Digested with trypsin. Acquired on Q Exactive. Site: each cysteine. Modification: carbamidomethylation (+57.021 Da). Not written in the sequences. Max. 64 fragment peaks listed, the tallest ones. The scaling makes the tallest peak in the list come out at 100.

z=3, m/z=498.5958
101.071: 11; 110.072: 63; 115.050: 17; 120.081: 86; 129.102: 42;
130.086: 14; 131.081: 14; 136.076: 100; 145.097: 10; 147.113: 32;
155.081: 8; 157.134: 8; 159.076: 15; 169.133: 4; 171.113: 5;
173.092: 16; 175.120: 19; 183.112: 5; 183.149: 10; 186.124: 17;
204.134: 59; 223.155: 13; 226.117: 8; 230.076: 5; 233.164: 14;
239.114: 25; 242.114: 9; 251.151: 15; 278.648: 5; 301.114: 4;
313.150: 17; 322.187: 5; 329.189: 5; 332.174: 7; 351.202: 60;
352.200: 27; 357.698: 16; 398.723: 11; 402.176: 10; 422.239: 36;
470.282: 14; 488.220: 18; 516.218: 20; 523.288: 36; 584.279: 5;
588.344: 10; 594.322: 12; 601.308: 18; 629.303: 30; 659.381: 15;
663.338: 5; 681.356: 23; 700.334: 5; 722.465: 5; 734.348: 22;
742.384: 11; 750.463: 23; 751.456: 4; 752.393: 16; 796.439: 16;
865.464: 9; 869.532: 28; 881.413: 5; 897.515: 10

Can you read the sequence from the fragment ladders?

In neutral form, the 3+ precursor at m/z 498.5958 has a mass of 1492.766 Da.

y ladder, read from the C-terminal end, beginning with water plus a proton (19.018):
y1 147.113: +128.095 = K
y2 204.134: +57.021 = G
y3 351.202: +147.068 = F
y4 422.239: +71.037 = A
y5 523.288: +101.049 = T
y6 594.322: +71.034 = A
y7 681.356: +87.034 = S
y8 752.393: +71.037 = A
Between the last y ion and the whole peptide (MH+): 741.38 = an open gap

Here is the b series, read from the N-terminus and starting from a proton (1.007):
b ion 115.050: +114.043 = tentatively N, or G + G
b ion 516.218: +401.168 = an open gap
b ion 629.303: +113.085 = L/I
b ion 742.384: +113.081 = L/I

That gives [114.043][401.168]LLASATAFGK; these steps do not settle the rest. I and L are not distinguished.

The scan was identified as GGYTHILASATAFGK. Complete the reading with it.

- GG: calculated 114.043, observed 114.043
- YTH: calculated 401.170, observed 401.168
Total: 1492.767 Da calculated, 1492.766 Da from the precursor.

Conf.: confident
Fragment matches: immonium H 110.072; b2 115.050; immonium F 120.081; y1-H2O 129.102; y1-NH3 130.086; int(AS-CO) 131.081; immonium Y 136.076; int(AT-CO) 145.097; y1 147.113; int(AT-H2O) 155.081; int(AS) 159.076; int(AT) 173.092; y2-H2O 186.124; y2 204.134; int(HI-CO) 223.155; int(TH) 239.114; int(HI) 251.151; y7-H2O²⁺ 332.174; y3 351.202; int(THI) 352.200; int(YTH) 402.176; y4 422.239; b5 516.218; y5 523.288; y6 594.322; a6 601.308; b6 629.303; y7 681.356; b7 742.384; y8 752.393